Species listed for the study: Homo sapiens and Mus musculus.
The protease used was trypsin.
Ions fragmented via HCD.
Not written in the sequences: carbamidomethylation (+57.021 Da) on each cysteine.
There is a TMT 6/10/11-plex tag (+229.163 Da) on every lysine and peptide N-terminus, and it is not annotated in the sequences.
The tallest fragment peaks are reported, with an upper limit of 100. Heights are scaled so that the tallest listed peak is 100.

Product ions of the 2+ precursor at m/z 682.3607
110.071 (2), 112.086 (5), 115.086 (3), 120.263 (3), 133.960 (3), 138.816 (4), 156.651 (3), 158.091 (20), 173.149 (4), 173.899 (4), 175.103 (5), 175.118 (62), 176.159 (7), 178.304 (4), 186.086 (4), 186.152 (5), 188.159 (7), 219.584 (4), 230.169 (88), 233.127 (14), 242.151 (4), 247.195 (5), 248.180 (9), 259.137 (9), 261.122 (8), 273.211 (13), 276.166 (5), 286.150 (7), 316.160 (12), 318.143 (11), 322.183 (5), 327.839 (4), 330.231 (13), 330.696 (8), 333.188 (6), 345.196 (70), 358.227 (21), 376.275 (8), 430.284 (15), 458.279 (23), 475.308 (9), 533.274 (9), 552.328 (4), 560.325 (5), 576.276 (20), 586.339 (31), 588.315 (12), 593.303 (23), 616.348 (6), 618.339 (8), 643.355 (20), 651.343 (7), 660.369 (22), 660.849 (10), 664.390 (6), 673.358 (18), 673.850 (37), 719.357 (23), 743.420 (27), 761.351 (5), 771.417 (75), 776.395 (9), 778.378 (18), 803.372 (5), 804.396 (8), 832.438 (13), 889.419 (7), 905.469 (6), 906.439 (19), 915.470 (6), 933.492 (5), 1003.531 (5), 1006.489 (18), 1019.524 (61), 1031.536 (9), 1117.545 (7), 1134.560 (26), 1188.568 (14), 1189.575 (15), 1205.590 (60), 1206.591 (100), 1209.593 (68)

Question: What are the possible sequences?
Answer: {"DLQGQPYGTR": 0.99}

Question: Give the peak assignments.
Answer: R-17 immonium at 112.086, y1-17 at 158.091, y1 at 175.118, internal QG at 186.086, whole tag at 230.169, internal PY-28 at 233.127, internal LQ at 242.151, y2-17 at 259.137, internal PY at 261.122, y2 at 276.166, y3-17 at 316.160, internal PYG at 318.143, y3 at 333.188, b1 at 345.196, a2 at 430.284, b2 at 458.279, y5-17 at 576.276, b3 at 586.339, y5 at 593.303, b4 at 643.355, precursor-18(2+) at 673.358, precursor-17(2+) at 673.850, a5 at 743.420, y7-17 at 761.351, b5 at 771.417, y7 at 778.378, y8-17 at 889.419, y8 at 906.439, a7 at 1003.531, y9 at 1019.524, b7 at 1031.536